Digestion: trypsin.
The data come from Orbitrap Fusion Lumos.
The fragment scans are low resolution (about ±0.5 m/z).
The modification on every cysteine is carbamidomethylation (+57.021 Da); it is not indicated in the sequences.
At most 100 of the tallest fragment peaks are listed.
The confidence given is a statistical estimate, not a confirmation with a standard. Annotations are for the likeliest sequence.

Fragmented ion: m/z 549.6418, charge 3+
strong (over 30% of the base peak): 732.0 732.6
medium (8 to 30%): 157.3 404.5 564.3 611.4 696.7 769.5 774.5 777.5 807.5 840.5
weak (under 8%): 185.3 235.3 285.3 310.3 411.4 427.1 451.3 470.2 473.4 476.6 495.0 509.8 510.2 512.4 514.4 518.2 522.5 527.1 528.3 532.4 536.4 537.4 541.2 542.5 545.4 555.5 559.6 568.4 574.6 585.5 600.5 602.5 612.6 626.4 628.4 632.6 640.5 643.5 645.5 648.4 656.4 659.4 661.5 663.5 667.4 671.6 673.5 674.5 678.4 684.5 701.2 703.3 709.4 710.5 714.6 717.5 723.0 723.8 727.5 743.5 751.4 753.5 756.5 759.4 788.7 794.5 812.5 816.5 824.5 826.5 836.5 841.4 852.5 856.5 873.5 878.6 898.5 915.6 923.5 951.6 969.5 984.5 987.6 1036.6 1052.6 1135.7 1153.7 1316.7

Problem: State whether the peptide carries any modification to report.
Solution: No modifications to list.

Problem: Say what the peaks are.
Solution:
310.3,y2 +YK
411.4,y3 +T
512.4,y4 +T
611.4,y5 +V
710.5,y6 +V
807.5,y7 +P
404.5,y7++
878.6,y8 +A
696.7,y12++
732.0,y13++ +A
788.7,y14++ +I
185.3,b2 +AI
769.5,b7
840.5,b8 +A
1036.6,b10 +PV
1135.7,b11 +V
568.4,b11++
157.3,a2
612.6,y5 13C
841.4,b8 13C

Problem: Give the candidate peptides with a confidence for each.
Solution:
* AIAERLDAPVVTTYK (99%)

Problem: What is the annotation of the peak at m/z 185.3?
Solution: It is b2 at m/z 185.3: the first 2 residues (AI), charge 1+.

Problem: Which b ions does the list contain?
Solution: b2, b7, b8, b10 and b11.